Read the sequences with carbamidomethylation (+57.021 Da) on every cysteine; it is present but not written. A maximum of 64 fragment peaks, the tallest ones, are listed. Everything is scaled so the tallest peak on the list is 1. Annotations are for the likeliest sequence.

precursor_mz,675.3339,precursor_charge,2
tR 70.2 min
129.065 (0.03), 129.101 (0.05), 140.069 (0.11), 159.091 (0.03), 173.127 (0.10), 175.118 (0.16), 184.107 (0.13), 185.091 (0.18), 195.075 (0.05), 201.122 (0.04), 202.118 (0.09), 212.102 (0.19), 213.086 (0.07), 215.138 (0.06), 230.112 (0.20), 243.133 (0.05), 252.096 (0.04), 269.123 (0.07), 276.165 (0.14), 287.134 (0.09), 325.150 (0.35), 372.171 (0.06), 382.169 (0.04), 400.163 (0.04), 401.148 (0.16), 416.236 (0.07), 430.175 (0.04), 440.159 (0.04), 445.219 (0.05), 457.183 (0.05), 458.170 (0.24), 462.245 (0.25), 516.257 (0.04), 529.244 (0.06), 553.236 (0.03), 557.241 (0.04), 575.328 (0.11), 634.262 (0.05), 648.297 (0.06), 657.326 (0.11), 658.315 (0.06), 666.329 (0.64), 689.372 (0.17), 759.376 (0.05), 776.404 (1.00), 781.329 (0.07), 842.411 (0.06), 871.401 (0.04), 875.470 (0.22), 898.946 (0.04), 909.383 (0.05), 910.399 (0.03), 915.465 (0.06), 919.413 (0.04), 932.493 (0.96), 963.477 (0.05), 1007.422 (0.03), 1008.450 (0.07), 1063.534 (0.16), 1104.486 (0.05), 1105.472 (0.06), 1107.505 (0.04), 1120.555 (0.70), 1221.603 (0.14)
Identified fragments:
y1 +R	175.118
y2 +T	276.165
y3 +W	462.245
y4 +L	575.328
y5 +N	689.372
y6 +S	776.404
y7 +V	875.470
y8 +G	932.493
y9 +M	1063.534
y10 +G	1120.555
y11 +T	1221.603
b2 +QT	230.112
b3 +G	287.134
y3-NH3	445.219
y6-NH3	759.376
y8-NH3	915.465
b2-H2O	212.102
b2-NH3	213.086
b3-H2O	269.123
b4-H2O	400.163
b4-NH3	401.148
b5-H2O	457.183
b5-NH3	458.170
b6-NH3	557.241
b9-NH3	871.401
a2	202.118
parent-H2O 2+	666.329
Imm-W	159.091
Possible sequences:
1. QTGMGVSNLWTR (99%)
Elemental formula: C57H92N18O18S; Theoretical neutral mass: 1348.6558 Da; Intensity explained: 72%; Source protein: Organic anion transporter 3 (SLC22A8, Q8TCC7); Taxon: Homo sapiens; Neutral mass: 1348.653 Da; Order taken from the database: none

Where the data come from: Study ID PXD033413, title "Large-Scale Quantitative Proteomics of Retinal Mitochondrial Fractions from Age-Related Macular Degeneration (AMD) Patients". Organism: Homo sapiens. Conditions of this sample: material: retinal pigment epithelium, organelle-enriched fraction; clinical group: early AMD (Minnesota Grading System stage 2). Protein digestion was performed with trypsin. MS/MS acquired on Orbitrap Fusion Lumos.